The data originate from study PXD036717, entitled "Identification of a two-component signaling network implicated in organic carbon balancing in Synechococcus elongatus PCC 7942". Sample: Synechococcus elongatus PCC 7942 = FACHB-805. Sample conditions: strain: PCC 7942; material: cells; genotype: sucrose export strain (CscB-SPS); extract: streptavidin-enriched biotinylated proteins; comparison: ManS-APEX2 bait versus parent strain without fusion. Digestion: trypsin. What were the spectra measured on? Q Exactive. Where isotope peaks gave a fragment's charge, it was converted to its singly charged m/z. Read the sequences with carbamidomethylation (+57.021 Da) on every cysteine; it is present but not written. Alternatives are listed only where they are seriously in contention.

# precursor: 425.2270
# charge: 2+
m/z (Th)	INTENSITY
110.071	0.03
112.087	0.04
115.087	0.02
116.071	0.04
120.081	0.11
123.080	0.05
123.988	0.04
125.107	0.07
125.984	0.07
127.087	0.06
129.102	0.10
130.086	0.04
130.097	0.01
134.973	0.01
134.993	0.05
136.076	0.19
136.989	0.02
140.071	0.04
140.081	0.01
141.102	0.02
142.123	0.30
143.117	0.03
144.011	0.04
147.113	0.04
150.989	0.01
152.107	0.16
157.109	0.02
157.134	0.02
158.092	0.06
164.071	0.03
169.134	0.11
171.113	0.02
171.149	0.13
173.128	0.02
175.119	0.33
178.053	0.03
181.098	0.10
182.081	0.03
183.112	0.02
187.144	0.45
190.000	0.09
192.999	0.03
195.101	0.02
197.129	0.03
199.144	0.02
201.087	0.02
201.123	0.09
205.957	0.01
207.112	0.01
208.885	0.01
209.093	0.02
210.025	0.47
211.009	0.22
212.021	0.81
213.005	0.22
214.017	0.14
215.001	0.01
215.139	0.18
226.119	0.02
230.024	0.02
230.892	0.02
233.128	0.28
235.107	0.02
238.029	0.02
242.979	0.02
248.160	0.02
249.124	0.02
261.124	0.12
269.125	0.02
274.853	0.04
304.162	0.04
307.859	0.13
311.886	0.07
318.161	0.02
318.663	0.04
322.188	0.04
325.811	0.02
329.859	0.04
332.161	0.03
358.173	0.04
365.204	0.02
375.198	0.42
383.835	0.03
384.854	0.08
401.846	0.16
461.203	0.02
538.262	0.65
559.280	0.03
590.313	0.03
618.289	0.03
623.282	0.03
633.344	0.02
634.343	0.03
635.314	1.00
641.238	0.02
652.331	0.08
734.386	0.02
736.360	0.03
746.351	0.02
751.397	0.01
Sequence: LTPYAER (very high, 99%)
Modified residues: none; Formula: C38H60N10O12; Mass error: +0.3 ppm; Share of listed intensity explained: 40%; Observed mass: 848.439 Da; Stretches of unproven order: none
Annotation: [(635.314, "y(5)"), (538.262, "y(4)"), (187.144, "a(2)"), (375.198, "y(3)"), (175.119, "y(1)"), (136.076, "immonium Y"), (215.139, "b(2)"), (261.124, "y(4)-NH3++"), (158.092, "y(1)-NH3"), (358.173, "y(3)-NH3"), (112.087, "immonium R-NH3"), (304.162, "y(2)"), (332.161, "internal-PYA"), (197.129, "b(2)-H2O"), (618.289, "y(5)-NH3"), (736.360, "y(6)"), (318.161, "y(5)++"), (461.203, "internal-PYAE"), (157.109, "y(1)-H2O")]